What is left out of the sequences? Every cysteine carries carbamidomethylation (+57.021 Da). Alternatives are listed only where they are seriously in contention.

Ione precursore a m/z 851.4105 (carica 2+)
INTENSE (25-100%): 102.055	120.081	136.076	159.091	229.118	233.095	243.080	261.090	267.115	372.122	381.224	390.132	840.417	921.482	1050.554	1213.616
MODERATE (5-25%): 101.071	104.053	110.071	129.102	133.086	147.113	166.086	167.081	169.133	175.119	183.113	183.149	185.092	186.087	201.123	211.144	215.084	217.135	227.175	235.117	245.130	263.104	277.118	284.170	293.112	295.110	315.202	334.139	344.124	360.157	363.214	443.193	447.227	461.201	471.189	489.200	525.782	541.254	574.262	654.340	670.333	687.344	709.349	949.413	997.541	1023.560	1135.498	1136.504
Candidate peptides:
1) EMEVYPIWLCPHK [0.99]
Modified residues: only the fixed ones | Share of listed intensity explained: 63% | Bond coverage: 10 of 12 | Observed mass: 1700.806 Da | Stretches of unproven order: E1-M2, P6-I7
Fragment matches: 1050.554 [y8]; 136.076 [imm Y]; 390.132 [b3]; 372.122 [b3-H2O]; 381.224 [y3]; 261.090 [b2]; 243.080 [b2-H2O]; 233.095 [a2]; 102.055 [a1]; 1213.616 [y9]; 159.091 [imm W]; 229.118 [EV internal]; 840.417 [y6]; 541.254 [y4]; 129.102 [y1-H2O]; 489.200 [b4]; 147.113 [y1]; 201.123 [EV-CO internal]; 471.189 [b4-H2O]; 654.340 [y5]; 284.170 [y2]; 110.071 [imm H]; 183.149 [PI-CO internal]; 235.117 [PH internal]; 670.333 [PIWLC internal]; 211.144 [PI internal]; 360.157 [MEV internal]; 525.782 [y8 2+]; 363.214 [y3-H2O]; 104.053 [imm M]

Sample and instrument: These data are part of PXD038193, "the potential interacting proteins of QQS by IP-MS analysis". Biological source: Arabidopsis thaliana. Proteolysis: trypsin. The spectra come from LTQ, and fragmentation was by HCD.